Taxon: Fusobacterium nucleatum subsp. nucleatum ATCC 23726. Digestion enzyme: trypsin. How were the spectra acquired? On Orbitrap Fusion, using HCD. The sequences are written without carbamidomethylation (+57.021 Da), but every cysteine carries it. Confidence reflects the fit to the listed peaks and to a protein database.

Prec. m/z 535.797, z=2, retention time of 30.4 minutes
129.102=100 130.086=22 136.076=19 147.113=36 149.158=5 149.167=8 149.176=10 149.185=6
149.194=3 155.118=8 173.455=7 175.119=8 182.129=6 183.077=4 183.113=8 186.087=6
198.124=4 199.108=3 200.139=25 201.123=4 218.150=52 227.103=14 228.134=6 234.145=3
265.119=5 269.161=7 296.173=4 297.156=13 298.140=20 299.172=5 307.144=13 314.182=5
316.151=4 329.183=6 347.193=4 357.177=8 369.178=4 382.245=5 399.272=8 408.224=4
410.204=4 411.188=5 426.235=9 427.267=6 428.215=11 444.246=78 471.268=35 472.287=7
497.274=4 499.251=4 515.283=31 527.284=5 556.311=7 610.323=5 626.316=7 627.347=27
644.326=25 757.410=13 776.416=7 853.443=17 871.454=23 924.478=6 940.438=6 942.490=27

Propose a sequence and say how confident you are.
KANIEAPEAK
Match confidence: 99%

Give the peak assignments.
147.113 is y1 | 218.150 is y2 | 347.193 is y3 | 444.246 is y4 | 515.283 is y5 | 644.326 is y6 | 757.410 is y7 | 871.454 is y8 | 942.490 is y9 | 200.139 is b2 | 314.182 is b3 | 427.267 is b4 | 556.311 is b5 | 627.347 is b6 | 853.443 is b8 | 924.478 is b9 | 129.102 is y1-H2O | 130.086 is y1-NH3 | 201.123 is y2-NH3 | 329.183 is y3-H2O | 426.235 is y4-H2O | 497.274 is y5-H2O | 626.316 is y6-H2O | 182.129 is b2-H2O | 183.113 is b2-NH3 | 296.173 is b3-H2O | 297.156 is b3-NH3 | 610.323 is b6-NH3 | 399.272 is a4 | 527.284 is precursor-NH3^2 | 186.087 is AN internal | 199.108 is PE-CO internal | 227.103 is PE internal | 228.134 is NI internal | 298.140 is EAP internal | 299.172 is ANI internal | 357.177 is NIE internal | 369.178 is APEA internal | 428.215 is ANIE internal

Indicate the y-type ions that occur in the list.
y1, y2, y3, y4, y5, y6, y7, y8 and y9.